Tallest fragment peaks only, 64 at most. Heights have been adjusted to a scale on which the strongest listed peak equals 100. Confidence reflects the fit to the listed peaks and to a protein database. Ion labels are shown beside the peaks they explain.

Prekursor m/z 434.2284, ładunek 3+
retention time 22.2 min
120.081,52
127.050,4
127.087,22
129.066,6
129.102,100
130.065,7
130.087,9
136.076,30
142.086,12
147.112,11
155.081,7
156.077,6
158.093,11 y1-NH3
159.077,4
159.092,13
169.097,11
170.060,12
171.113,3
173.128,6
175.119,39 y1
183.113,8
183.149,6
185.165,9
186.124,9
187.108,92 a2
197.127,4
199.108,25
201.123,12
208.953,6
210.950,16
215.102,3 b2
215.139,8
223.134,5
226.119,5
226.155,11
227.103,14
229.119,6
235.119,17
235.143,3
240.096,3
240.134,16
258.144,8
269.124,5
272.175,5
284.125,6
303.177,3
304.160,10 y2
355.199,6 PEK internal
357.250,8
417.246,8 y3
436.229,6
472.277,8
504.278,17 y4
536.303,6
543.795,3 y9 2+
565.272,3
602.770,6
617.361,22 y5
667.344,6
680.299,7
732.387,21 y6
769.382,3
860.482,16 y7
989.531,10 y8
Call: DVPEKDLSLER (99%)
PTMs: none
Formula: C55H93N15O21
Precursor mass error: -2.8 ppm
Explained intensity: 31%
Termini: one end was not made by the enzyme
Order not shown by the fragments: D1-V2

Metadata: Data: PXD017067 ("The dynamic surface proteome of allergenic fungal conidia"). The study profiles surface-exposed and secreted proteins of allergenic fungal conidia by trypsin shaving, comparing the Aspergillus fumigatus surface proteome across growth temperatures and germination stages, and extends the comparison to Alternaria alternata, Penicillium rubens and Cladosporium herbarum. Sample details: organism: Alternaria alternata; material: resting conidia. Proteolysis was carried out with trypsin. MS/MS acquired on Q Exactive.